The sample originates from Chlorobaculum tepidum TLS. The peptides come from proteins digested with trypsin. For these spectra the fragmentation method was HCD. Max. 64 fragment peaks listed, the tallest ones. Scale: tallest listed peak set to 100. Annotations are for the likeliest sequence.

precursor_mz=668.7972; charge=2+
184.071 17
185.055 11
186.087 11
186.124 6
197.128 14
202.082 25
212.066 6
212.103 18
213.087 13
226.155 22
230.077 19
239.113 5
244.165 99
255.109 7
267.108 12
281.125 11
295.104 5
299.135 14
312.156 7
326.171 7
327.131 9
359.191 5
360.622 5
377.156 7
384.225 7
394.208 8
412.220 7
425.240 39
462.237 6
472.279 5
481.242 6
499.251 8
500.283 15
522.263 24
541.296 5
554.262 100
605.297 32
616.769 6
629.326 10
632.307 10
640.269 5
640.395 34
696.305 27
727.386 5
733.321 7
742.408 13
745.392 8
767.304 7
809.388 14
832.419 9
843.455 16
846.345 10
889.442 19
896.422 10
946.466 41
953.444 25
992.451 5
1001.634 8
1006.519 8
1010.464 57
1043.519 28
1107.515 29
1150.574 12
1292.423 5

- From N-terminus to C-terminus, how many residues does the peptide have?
  Residues: 13.

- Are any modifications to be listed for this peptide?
  Yes, the peptide is modified: oxidation on M9.

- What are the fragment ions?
  244.165 y2 +PK, 462.237 y4 +SM, 696.305 y6 +SM[+15.9949], 809.388 y7 +L, 896.422 y8 +S, 953.444 y9 +G, 1010.464 y10 +G, 1107.515 y11 +P, 554.262 y11(2+), 230.077 b2 +ND, 327.131 b3 +P, 226.155 y2-H2O, 632.307 y6-CH4SO, 745.392 y7-CH4SO, 832.419 y8-CH4SO, 889.442 y9-CH4SO, 946.466 y10-CH4SO, 992.451 y10-H2O, 1043.519 y11-CH4SO, 522.263 y11-CH4SO(2+), 212.066 b2-H2O, 202.082 a2, 299.135 a3, 212.103 PGG internal, 213.087 DP internal, 412.220 PGGSL internal, 499.251 PGGSLS internal

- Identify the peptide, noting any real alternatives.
  NDPGGSLSM[+15.9949]SMPK
Estimated confidence: 95%

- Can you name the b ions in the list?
  b2 and b3.

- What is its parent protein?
  N-acetylmuramoyl-L-alanine amidase (CT1225, Q8KD30), residues 236 to 248.

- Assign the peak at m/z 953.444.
  m/z 953.444, ion y9, the last 9 residues (GSLSMSMPK), charge 1+.

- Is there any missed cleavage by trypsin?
  Missed sites: 0.